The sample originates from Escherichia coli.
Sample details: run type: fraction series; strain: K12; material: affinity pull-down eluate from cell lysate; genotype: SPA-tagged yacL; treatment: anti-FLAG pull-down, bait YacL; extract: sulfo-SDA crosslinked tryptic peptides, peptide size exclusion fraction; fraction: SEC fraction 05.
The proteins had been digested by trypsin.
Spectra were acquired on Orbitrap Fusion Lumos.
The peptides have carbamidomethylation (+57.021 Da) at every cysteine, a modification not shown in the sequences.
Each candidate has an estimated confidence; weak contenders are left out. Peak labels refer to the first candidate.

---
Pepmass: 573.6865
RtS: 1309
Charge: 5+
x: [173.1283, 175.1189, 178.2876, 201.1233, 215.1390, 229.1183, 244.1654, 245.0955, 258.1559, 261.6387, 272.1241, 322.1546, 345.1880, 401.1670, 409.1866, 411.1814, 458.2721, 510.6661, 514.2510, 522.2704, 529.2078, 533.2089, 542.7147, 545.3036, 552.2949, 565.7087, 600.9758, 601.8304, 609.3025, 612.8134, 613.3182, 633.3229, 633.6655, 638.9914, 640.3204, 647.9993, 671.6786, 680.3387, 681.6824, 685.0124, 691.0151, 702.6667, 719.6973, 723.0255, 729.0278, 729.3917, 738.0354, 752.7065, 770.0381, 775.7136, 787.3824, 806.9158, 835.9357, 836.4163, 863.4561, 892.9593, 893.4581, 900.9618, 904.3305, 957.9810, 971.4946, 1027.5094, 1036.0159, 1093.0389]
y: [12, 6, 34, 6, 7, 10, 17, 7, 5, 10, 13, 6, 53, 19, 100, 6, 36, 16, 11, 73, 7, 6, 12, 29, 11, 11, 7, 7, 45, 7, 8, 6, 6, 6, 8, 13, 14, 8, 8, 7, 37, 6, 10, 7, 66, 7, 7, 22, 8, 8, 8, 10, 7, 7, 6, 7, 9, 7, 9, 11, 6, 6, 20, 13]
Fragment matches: 173.13 = internal-SI-CO; 175.12 = y1; 201.12 = internal-SI; 215.14 = internal-LT; 229.12 = internal-VE; 258.16 = y2-CH4SO; 261.64 = y4 2+; 272.12 = b3; 322.15 = y2; 345.19 = y3-CH4SO; 401.17 = b4; 409.19 = y3; 411.18 = internal-ICH; 458.27 = y4-CH4SO; 514.25 = b5; 522.27 = y4; 545.30 = y5-CH4SO; 552.29 = b10 2+; 601.83 = b11 2+; 609.30 = y5; 613.32 = b6; 648.00 = b17 3+; 680.34 = y6; 691.02 = b18 3+; 729.03 = b19 3+; 752.71 = b20 3+; 806.92 = b14 2+; 863.46 = b15 2+; 971.49 = b17 2+; 1027.51 = b18-NH3 2+; 1036.02 = b18 2+; 1093.04 = b19 2+
ID: GDVEIVKPQHVICHLTDENASISM[Oxidation]R [0.99]
Modifications: oxidation on M24 | Mass error: +0.2 ppm | Share of listed intensity explained: 70% | Bond coverage: 16 of 24 | From protein: DNA-directed RNA polymerase subunit alpha (rpoA, P0A7Z6) | Protein positions: 119-143 | Cleavage: one end was not made by the enzyme | Order taken from the database: G1-V3, K7-H10, I12-H14, T16-D17